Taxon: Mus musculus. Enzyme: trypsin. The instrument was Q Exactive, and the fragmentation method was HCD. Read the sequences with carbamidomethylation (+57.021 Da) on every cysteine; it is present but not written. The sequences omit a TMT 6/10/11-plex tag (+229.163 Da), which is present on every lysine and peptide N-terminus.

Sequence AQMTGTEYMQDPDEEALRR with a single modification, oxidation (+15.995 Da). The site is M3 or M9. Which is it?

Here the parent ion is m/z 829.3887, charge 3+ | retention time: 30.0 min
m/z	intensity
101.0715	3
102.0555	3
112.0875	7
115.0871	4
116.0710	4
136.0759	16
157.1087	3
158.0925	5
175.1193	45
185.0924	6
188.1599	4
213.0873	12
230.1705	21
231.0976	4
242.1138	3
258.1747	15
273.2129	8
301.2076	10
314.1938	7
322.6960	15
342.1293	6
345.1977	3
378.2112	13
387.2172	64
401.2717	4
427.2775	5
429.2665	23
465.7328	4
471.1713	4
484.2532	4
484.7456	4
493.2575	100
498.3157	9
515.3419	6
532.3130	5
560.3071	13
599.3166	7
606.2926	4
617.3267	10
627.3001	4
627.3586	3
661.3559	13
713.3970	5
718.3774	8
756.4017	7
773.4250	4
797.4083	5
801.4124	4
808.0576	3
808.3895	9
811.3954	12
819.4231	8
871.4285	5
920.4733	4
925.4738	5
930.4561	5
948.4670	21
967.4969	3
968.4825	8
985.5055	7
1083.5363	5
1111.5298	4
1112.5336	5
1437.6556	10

M9 fits b3 at 560.3071, b4 at 661.3559 and b7 at 948.4670; the alternative, M3, fails to. The modification is assigned to M9: AQMTGTEYM(+15.99)QDPDEEALRR.

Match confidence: near certain, 99%
Fragment annotation:
| m/z | ion |
|---|---|
| 101.0715 | Q immonium |
| 102.0555 | E immonium |
| 112.0875 | R-NH3 immonium |
| 136.0759 | Y immonium |
| 157.1087 | y1-H2O |
| 158.0925 | y1-NH3 |
| 175.1193 | y1 |
| 185.0924 | internal DP-CO |
| 213.0873 | internal DP |
| 230.1705 | tag ion |
| 231.0976 | internal TE |
| 258.1747 | y4(2+) |
| 273.2129 | a1 |
| 301.2076 | b1 |
| 314.1938 | y2-NH3 |
| 322.6960 | y5(2+) |
| 342.1293 | internal PDE |
| 378.2112 | y6-H2O(2+) |
| 387.2172 | y6(2+) |
| 401.2717 | a2 |
| 427.2775 | y3-NH3 |
| 429.2665 | b2 |
| 471.1713 | internal PDEE |
| 484.2532 | y8-H2O(2+) |
| 484.7456 | y8-NH3(2+) |
| 493.2575 | y8(2+) |
| 498.3157 | y4-NH3 |
| 515.3419 | y4 |
| 532.3130 | a3 |
| 560.3071 | b3 |
| 606.2926 | y10-NH3(2+) |
| 627.3586 | y5-NH3 |
| 661.3559 | b4 |
| 718.3774 | b5 |
| 756.4017 | y6-NH3 |
| 773.4250 | y6 |
| 801.4124 | b6-H2O |
| 808.0576 | prec-CH4SO(3+) |
| 808.3895 | prec-CH4SO(3+) 13C |
| 819.4231 | b6 |
| 871.4285 | y7-NH3 |
| 920.4733 | a7 |
| 930.4561 | b7-H2O |
| 948.4670 | b7 |
| 967.4969 | y8-H2O |
| 968.4825 | y8-NH3 |
| 985.5055 | y8 |
| 1083.5363 | a8 |
| 1111.5298 | b8 |
| 1112.5336 | b8 13C |
| 1437.6556 | b11-CH4SO |